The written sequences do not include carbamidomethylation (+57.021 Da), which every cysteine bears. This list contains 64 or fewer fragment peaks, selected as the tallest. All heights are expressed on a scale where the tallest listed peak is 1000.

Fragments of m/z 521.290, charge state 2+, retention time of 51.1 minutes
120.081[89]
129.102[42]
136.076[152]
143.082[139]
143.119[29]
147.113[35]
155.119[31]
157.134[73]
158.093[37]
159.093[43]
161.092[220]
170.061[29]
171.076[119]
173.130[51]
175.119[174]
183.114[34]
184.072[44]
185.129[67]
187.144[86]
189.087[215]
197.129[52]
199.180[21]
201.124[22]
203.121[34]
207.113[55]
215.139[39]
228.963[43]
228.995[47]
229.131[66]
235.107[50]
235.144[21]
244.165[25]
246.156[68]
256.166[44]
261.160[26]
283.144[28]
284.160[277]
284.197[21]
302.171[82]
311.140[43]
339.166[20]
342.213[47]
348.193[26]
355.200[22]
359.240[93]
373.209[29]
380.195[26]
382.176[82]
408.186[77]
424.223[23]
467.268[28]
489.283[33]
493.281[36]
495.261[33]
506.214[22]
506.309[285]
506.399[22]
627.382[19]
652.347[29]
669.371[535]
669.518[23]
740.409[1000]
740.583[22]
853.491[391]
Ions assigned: 175.12 y1, 246.16 y2, 359.24 y3, 506.31 y4, 669.37 y5, 740.41 y6, 853.49 y7, 189.09 b2, 302.17 b3, 373.21 b4, 158.09 y1-17, 229.13 y2-17, 342.21 y3-17, 489.28 y4-17, 652.35 y5-17, 171.08 b2-18, 284.16 b3-18, 355.20 b4-18, 161.09 a2, 157.13 IA-28 internal, 185.13 IA internal, 187.14 TI-28 internal, 197.13 TI-18 internal, 207.11 AY-28 internal, 215.14 TI internal, 235.11 AY internal, 261.16 FL internal, 283.14 YF-28 internal, 311.14 YF internal, 348.19 IAY internal, 382.18 AYF internal, 424.22 YFL internal, 495.26 IAYF internal, 120.08 imm(F), 136.08 imm(Y)
Top candidate: STIAYFLAR - 99%
PTMs: none
Chemical formula: C49H76N12O13
Monoisotopic mass: 1040.5655 Da
Backbone bonds with an ion: 7 of 8
Precursor neutral mass: 1040.565 Da
Residues the ladder does not order: S1-T2

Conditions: Sample details: organism: Metallosphaera javensis; material: whole cells; treatment: none (host monoculture). The protease used was trypsin. Acquisition: HCD on Orbitrap Exploris 480.